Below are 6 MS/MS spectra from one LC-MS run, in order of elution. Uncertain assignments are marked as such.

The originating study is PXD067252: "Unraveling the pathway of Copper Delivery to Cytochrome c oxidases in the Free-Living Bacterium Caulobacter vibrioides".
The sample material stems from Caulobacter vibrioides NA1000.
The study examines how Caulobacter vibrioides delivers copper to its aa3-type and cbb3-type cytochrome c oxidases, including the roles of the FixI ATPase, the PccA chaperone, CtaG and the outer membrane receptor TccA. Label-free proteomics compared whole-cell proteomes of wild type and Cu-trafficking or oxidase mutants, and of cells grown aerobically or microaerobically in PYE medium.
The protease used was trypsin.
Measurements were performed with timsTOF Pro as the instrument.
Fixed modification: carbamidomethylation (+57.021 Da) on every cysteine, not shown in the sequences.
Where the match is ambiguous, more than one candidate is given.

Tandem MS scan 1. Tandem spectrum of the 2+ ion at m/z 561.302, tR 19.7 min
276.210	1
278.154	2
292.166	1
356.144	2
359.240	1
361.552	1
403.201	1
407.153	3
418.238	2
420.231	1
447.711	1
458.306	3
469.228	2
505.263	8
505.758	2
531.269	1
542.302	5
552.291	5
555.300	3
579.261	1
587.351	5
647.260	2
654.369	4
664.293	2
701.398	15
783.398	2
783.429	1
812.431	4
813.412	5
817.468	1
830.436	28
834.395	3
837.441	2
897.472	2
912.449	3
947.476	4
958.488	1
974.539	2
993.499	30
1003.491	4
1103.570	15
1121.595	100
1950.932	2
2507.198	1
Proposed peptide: none found
Precursor neutral mass: 1120.589 Da
A peptide near this m/z would explain some peaks: LPEEVHGVSR (2+), giving y4+ 418.238, b4+ 469.228, y5+ 555.300, y6+ 654.369, y8+ 912.449

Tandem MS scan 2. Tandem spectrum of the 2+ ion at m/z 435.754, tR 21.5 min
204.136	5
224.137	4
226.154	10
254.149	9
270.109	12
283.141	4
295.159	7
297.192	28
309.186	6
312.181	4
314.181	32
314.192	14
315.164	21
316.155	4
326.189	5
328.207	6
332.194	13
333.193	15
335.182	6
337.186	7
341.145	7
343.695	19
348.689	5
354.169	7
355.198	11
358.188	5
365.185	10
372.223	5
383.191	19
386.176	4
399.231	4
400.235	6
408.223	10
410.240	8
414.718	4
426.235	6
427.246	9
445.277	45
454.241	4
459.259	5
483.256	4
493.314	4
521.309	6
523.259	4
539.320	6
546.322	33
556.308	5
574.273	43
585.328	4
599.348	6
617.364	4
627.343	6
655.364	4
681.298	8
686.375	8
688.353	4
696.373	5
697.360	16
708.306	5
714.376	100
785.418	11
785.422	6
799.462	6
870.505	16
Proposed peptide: no peptide assigned
Precursor neutral mass: 869.493 Da

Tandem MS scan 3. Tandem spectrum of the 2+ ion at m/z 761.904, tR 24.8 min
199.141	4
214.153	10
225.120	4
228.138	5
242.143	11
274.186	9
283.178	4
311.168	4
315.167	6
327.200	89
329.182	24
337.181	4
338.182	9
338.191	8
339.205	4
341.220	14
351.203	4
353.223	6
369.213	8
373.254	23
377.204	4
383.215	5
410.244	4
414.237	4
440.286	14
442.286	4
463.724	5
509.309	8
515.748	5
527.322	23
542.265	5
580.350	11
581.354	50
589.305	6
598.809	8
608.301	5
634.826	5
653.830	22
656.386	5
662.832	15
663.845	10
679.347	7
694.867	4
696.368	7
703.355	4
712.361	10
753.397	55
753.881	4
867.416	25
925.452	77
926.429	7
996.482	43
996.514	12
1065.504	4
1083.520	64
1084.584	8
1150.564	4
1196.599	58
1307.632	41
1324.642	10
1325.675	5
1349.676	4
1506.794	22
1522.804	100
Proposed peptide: unknown
Precursor neutral mass: 1521.793 Da

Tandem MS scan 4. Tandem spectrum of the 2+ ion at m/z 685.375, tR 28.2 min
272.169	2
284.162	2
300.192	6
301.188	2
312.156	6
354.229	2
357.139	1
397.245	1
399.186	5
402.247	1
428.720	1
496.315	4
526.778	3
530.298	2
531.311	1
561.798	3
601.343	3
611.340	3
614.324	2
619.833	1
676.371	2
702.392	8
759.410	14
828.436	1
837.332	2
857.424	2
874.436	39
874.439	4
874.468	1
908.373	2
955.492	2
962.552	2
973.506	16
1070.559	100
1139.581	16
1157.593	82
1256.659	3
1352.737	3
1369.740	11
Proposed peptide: no reliable match
Precursor neutral mass: 1368.735 Da

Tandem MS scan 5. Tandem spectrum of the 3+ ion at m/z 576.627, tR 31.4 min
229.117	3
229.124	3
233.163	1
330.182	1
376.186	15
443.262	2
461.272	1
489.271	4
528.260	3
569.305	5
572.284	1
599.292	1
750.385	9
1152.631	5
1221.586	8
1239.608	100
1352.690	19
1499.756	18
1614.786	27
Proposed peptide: none found
Precursor neutral mass: 1726.859 Da

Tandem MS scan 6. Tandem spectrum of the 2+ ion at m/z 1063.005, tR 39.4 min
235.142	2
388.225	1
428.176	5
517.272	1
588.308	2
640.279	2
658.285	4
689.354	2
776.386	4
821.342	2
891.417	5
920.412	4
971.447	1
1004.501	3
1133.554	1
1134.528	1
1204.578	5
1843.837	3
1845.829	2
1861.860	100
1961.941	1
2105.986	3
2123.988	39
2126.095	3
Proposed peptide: no confident match
Precursor neutral mass: 2123.995 Da
A peptide near this m/z would explain some peaks: YVPGGTDMVAELDSTAENVR (2+), giving y4+ 517.272, y5+ 588.308, y6+ 689.354, y7+ 776.386, y8+ 891.417, b9+ 920.412, y9+ 1004.501, y11+ 1204.578, y18+ 1861.860